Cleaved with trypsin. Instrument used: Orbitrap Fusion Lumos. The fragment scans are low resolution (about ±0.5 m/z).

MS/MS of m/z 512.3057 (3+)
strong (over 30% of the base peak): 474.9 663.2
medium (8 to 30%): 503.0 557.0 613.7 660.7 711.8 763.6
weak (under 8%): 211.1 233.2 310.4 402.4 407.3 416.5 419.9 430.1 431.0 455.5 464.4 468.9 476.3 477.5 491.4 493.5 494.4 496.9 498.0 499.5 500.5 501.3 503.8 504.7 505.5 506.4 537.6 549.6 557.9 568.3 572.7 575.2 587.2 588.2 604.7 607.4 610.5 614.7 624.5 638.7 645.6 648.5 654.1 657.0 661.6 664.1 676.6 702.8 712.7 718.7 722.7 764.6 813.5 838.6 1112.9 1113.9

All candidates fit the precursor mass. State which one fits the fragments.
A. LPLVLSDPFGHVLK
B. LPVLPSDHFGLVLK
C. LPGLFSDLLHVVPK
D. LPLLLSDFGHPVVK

LPVLPSDHFGLVLK, option B. How many b and y ions match? 7 for A, 16 for B, 4 for C and 6 for D.

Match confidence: 99%
Ions assigned:
474.9	y13+++
557.0	y10++
613.7	y11++
663.2	y12++
676.6	y6
711.8	y13++
813.5	y7